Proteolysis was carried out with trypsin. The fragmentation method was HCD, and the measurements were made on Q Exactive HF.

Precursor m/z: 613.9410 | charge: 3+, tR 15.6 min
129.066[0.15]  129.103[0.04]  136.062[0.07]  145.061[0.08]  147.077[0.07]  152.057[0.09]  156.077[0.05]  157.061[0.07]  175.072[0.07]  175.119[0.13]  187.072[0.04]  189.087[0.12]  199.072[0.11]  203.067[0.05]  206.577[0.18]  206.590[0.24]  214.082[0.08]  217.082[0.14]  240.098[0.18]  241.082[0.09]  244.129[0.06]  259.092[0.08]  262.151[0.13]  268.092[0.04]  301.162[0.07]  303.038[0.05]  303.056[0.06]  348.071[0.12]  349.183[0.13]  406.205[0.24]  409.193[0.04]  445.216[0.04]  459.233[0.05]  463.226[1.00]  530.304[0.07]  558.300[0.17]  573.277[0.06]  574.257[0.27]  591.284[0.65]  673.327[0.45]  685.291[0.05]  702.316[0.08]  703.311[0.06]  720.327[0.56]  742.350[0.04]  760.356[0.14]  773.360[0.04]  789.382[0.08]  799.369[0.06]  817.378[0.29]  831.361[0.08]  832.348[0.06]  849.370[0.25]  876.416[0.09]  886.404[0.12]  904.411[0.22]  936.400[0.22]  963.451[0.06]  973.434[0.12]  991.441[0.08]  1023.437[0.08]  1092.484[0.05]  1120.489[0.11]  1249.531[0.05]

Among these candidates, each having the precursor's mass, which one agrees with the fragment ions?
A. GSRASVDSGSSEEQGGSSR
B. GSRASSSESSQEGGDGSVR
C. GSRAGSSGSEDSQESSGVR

Best fit: A
Matched b and y ions per candidate: 22 for A, 8 for B and 3 for C.

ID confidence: 0.99
Peak annotations: y1 at 175.12, y2 at 262.15, y3 at 349.18, y4 at 406.21, y5 at 463.23, y6 at 591.28, y7 at 720.33, y8 at 849.37, y9 at 936.40, y10 at 1023.44, b2 at 145.06, b3 at 301.16, b5 at 459.23, b6 at 558.30, b7 at 673.33, b8 at 760.36, b9 at 817.38, b9++ at 409.19, b10 at 904.41, b11 at 991.44, b12 at 1120.49, b13 at 1249.53, y5-H2O at 445.22, y6-H2O at 573.28, y6-NH3 at 574.26, y7-H2O at 702.32, y8-H2O at 831.36, y8-NH3 at 832.35, b8-H2O at 742.35, b9-H2O at 799.37, b10-H2O at 886.40, b11-H2O at 973.43, a6 at 530.30, a9 at 789.38, a10 at 876.42, a11 at 963.45, a12 at 1092.48, int. SS-CO at 147.08, int. SS-H2O at 157.06, int. SS at 175.07, int. SE-CO at 189.09, int. SE-H2O at 199.07, int. DS at 203.07, int. SE at 217.08, int. EE-H2O at 241.08, int. EE at 259.09